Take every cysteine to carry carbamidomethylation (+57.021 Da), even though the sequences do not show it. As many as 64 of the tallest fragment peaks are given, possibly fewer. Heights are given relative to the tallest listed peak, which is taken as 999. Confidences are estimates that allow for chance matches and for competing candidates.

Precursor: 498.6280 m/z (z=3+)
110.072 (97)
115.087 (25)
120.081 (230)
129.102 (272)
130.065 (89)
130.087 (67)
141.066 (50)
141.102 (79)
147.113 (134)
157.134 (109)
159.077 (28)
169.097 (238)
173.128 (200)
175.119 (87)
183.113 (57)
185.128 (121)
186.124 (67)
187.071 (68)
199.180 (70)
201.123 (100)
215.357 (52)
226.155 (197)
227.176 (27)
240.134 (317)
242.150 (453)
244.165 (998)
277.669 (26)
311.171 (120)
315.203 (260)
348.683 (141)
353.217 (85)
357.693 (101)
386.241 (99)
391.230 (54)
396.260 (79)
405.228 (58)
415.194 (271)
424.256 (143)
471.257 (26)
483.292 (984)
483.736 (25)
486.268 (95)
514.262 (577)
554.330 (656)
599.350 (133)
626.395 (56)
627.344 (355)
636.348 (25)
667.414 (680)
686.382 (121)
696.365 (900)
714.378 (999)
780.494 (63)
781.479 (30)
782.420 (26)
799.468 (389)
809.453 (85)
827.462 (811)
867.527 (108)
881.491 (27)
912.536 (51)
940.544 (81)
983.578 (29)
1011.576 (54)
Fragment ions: 147.113: y1 +K; 244.165: y2 +P; 315.203: y3 +A; 386.241: y4 +A; 483.292: y5 +P; 242.150: y5++; 554.330: y6 +A; 277.669: y6++; 667.414: y7 +L; 780.494: y8 +I; 867.527: y9 +S; 415.194: b3 +REE; 514.262: b4 +V; 627.344: b5 +L; 714.378: b6 +S; 357.693: b6++; 827.462: b7 +I; 940.544: b8 +L; 1011.576: b9 +A; 129.102: y1-H2O; 130.087: y1-NH3; 226.155: y2-H2O; 696.365: b6-H2O; 809.453: b7-H2O; 405.228: b7-H2O++; 486.268: a4; 599.350: a5; 686.382: a6; 799.468: a7; 141.102: internal-AP-CO; 157.134: internal-LA-CO; 169.097: internal-AP; 173.128: internal-LS-CO; 183.113: internal-LS-H2O; 185.128: internal-LA; 199.180: internal-IL-CO; 201.123: internal-LS; 227.176: internal-IL; 240.134: internal-APA; 311.171: internal-APAA; 353.217: internal-LAPA
First choice: REEVLSILAPAAPK - 0.99
PTMs: none; Chemical formula: C67H116N18O20; Calculated mass: 1492.8613 Da; Precursor error: +0.6 ppm; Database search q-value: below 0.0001; Source protein: Transcription termination/antitermination protein NusG (nusG, Q0RRT7)

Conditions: Material from Frankia alni ACN14a was analysed. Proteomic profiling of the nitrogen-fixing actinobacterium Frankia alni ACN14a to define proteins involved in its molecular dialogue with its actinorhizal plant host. Sample conditions: strain: ACN14a. The peptides come from proteins digested with trypsin. Which instrument? Q Exactive.